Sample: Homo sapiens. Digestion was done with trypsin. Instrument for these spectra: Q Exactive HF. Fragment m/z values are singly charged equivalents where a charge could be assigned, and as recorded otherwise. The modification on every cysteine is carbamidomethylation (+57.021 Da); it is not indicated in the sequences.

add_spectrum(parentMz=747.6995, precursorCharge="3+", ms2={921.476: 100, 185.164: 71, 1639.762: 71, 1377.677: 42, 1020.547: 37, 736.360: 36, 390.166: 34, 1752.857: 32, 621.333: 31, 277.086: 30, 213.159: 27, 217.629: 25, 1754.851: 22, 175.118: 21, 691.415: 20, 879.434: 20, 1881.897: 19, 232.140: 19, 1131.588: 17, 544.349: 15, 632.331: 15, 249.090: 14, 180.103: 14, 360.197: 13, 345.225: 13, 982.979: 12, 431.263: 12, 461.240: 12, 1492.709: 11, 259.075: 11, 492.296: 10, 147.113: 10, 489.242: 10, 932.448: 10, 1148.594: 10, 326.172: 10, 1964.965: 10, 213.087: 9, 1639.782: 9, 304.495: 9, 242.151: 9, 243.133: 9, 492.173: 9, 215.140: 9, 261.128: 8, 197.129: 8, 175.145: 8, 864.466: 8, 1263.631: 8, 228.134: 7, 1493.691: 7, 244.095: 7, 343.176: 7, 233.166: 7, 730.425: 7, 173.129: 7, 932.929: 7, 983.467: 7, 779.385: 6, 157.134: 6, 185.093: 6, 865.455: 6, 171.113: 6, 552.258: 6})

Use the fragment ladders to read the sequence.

Given a precursor m/z of 747.6995 and a charge of 3+, the neutral mass equals 2240.077 Da.

y series, C-terminal end first, starting from the mass of water plus a proton (19.018):
y1 175.118: +156.100 = R
y2 232.140: +57.022 = G
y3 345.225: +113.085 = L/I
y4 492.296: +147.071 = F
y5 621.333: +129.037 = E
y6 736.360: +115.027 = D
y7 864.466: +128.106 = K
y8 921.476: +57.010 = G
y9 1020.547: +99.071 = V
y10 1148.594: +128.047 = Q
y11 1263.631: +115.037 = D
y12 1377.677: +114.046 = N
y13 1492.709: +115.032 = D
y14 1639.762: +147.053 = F
y15 1752.857: +113.095 = L/I
y16 1881.897: +129.040 = E
Remaining mass between the last y ion and MH+: 359.19 = a gap (residues unknown)

The b ladder begins at 1.007 (a proton) and is read from the N-terminus:
b2 213.159: +212.152 = a gap that may be L/I + V (this step gives no order)
b3 360.197: +147.038 = M(+15.99)
b4 489.242: +129.045 = E

Partial sequence: (212.152 Da)M[+15.9949]ELFDNDQVGKDEFLGR. L stands for leucine or isoleucine, which have the same mass.

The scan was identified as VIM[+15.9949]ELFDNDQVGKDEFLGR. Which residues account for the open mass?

212.152 Da is VI, whose residues add up to 212.152.
Its calculated mass is 2240.078 Da, and the precursor gives 2240.077.

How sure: confident, 99%
Fragment annotation: 175.118 y1 | 232.140 y2 | 345.225 y3 | 492.296 y4 | 621.333 y5 | 736.360 y6 | 864.466 y7 | 921.476 y8 | 461.240 y8 2+ | 1020.547 y9 | 1148.594 y10 | 1263.631 y11 | 632.331 y11 2+ | 1377.677 y12 | 1492.709 y13 | 1639.762 y14 | 1752.857 y15 | 1881.897 y16 | 213.159 b2 | 360.197 b3 | 489.242 b4 | 1131.588 y10-NH3 | 932.448 y16-H2O 2+ | 932.929 y16-NH3 2+ | 185.164 a2 | 171.113 LG internal | 215.140 EL-CO internal | 228.134 QV internal | 243.133 EL internal | 244.095 DQ internal | 249.090 M[+15.9949]E-CO internal | 259.075 M[+15.9949]E-H2O internal | 261.128 IM[+15.9949] internal | 277.086 M[+15.9949]E internal | 390.166 IM[+15.9949]E internal | 492.173 FDND internal